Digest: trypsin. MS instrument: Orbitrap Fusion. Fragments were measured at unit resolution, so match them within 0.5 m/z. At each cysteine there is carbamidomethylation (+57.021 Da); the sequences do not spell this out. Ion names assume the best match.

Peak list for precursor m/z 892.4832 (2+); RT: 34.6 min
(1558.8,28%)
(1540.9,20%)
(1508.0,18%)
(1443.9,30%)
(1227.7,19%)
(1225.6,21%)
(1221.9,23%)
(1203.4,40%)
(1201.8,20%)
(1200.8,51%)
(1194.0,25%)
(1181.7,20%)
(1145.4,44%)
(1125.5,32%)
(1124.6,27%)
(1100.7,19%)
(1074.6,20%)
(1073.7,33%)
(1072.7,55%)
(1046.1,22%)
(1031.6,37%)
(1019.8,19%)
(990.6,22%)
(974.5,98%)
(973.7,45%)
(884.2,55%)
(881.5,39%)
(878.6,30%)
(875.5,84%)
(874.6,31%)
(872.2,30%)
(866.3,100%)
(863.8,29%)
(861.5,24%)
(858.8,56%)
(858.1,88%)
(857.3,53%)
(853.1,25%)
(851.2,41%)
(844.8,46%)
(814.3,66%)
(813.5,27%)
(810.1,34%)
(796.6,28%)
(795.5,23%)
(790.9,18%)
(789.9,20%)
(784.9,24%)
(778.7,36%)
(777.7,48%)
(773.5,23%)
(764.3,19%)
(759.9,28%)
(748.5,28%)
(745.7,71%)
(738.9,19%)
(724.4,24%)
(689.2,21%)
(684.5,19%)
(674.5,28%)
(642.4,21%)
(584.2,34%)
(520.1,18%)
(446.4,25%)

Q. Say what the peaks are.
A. y3 at 446.4 | y5 at 674.5 | y6 at 745.7 | y7 at 844.8 | y8 at 973.7 | y9 at 1072.7 | y10 at 1200.8 | y12 at 1443.9 | b5 at 584.2 | b11 at 1225.6 | y13-NH3 at 1540.9 | b13-NH3 at 1508.0 | a6 at 684.5 | y9 13C at 1073.7 | y10 13C at 1201.8

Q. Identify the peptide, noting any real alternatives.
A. IINNEQVEVADIWLK
ID confidence: very strong, 99%
Competing matches: nothing close

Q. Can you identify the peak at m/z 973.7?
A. The peak at m/z 973.7 comes from y8, that is, the last 8 residues (EVADIWLK), charge 1+.

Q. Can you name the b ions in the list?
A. b5 and b11.

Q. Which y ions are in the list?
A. y3, y5, y6, y7, y8, y9, y10 and y12.

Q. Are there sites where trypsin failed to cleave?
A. There are none.